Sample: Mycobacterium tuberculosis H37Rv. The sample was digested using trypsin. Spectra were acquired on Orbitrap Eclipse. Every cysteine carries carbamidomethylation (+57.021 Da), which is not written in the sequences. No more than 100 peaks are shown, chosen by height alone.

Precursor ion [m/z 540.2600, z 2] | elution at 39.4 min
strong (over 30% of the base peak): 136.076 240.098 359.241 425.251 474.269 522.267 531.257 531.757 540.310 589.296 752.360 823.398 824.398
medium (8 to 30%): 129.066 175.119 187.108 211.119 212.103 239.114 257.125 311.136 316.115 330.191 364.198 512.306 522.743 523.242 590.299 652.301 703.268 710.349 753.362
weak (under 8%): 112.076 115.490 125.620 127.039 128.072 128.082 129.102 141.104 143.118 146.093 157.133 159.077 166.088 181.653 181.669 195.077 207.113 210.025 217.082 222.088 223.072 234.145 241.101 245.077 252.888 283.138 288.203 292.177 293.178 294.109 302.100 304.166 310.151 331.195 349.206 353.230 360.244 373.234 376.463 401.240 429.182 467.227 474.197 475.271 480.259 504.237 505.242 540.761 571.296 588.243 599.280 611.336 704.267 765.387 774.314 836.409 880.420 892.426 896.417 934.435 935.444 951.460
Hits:
1. QQAYDDAIR 0.99
Modified residues: none; Monoisotopic mass: 1078.5043 Da; Error: +1.0 ppm; Bond coverage: 8 of 8; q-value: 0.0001; Protein: Cell division protein FtsX (ftsX, P9WG19); Organism: Mycobacterium tuberculosis
Fragment ions: 136.076 Imm-Y | 175.119 y1 | 239.114 b2-H2O | 240.098 b2-NH3 | 241.101 b2-NH3 M+1 | 257.125 b2 | 288.203 y2 | 302.100 int DDA | 310.151 b3-H2O | 311.136 b3-NH3 | 359.241 y3 | 360.244 y3 M+1 | 467.227 y8-H2O²⁺ | 474.197 b4-NH3 | 474.269 y4 | 475.271 y4 M+1 | 531.257 parent-H2O²⁺ | 531.757 parent-H2O²⁺ M+1 | 588.243 b5-H2O | 589.296 y5 | 590.299 y5 M+1 | 703.268 b6-H2O | 704.267 b6-H2O M+1 | 752.360 y6 | 753.362 y6 M+1 | 774.314 b7-H2O | 823.398 y7 | 824.398 y7 M+1 | 934.435 y8-NH3 | 935.444 y8-NH3 M+1 | 951.460 y8